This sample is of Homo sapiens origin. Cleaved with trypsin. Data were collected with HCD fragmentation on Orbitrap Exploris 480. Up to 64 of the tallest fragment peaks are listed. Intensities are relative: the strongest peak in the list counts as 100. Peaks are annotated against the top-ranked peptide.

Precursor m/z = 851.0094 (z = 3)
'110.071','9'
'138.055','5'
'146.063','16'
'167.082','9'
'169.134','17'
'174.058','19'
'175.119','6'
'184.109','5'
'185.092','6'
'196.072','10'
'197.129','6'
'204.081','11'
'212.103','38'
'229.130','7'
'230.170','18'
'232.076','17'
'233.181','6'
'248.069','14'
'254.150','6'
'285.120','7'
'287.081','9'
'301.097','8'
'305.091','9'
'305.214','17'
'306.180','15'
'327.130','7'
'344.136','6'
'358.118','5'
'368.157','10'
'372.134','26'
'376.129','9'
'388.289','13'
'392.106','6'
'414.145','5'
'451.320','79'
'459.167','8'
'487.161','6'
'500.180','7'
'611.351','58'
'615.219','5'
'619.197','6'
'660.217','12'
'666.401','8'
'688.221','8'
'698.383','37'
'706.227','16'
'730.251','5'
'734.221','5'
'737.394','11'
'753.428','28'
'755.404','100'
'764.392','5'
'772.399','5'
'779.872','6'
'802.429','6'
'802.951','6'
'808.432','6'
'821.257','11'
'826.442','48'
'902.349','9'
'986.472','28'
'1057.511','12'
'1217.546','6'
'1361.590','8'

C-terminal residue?
K, that is, lysine.

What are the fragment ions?
451.320 y1 +K[TMTpro]; 611.351 y2 +C[Carbamidomethyl]; 306.180 y2^2+; 698.383 y3 +S; 755.404 y4 +G; 826.442 y5 +A; 986.472 y6 +C[Carbamidomethyl]; 1057.511 y7 +A; 1217.546 y8 +C[Carbamidomethyl]; 1361.590 y10 +GS; 174.058 b1 +[Acetyl]-M; 500.180 b4 +DPN; 660.217 b5 +C[Carbamidomethyl]; 737.394 y4-18; 808.432 y5-18; 146.063 a1; 167.082 int. SP-18; 169.134 int. PV-28; 184.109 int. PN-28; 185.092 int. SP; 197.129 int. PV; 204.081 int. C[Carbamidomethyl]A-28; 212.103 int. PN; 232.076 int. C[Carbamidomethyl]A; 248.069 int. C[Carbamidomethyl]S; 254.150 int. PVG; 287.081 int. GSC[Carbamidomethyl]-18; 305.091 int. GSC[Carbamidomethyl]; 327.130 int. DPN; 372.134 int. PNC[Carbamidomethyl]; 376.129 int. GSC[Carbamidomethyl]A; 392.106 int. C[Carbamidomethyl]AC[Carbamidomethyl]; 459.167 int. PNC[Carbamidomethyl]S; 487.161 int. DPNC[Carbamidomethyl]; 619.197 int. PNC[Carbamidomethyl]SC[Carbamidomethyl]; 706.227 int. PNC[Carbamidomethyl]SC[Carbamidomethyl]S; 305.214 tag ion

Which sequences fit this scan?
[Acetyl]-MDPNC[Carbamidomethyl]SC[Carbamidomethyl]SPVGSC[Carbamidomethyl]AC[Carbamidomethyl]AGSC[Carbamidomethyl]K[TMTpro] 0.99

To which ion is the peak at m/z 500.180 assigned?
m/z 500.180, ion b4, the first 4 residues (MDPN), charge 1+.

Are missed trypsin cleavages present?
Missed sites: 0.

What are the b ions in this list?
b1, b4 and b5.

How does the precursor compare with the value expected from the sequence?
Calculated m/z: 851.0093; error: +0.1 ppm.